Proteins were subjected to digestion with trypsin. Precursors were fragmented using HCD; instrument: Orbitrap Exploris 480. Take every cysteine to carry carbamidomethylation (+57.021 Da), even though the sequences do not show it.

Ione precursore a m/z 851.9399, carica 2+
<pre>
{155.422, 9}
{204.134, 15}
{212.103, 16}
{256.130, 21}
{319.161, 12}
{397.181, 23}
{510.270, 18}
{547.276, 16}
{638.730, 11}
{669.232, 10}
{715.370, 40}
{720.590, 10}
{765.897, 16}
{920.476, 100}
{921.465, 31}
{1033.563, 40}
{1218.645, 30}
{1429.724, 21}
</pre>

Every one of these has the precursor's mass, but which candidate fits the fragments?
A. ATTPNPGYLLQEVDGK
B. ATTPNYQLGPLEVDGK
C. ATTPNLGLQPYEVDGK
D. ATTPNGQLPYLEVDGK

Answer: D (ATTPNGQLPYLEVDGK).

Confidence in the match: 99%
Ion assignments:
mz,ion
204.134,y2
212.103,internal PN
256.130,b3-H2O
319.161,y3
510.270,internal PNGQL
547.276,y5
715.370,y13 2+
765.897,y14 2+
920.476,y8
1033.563,y9
1218.645,y11
1429.724,y13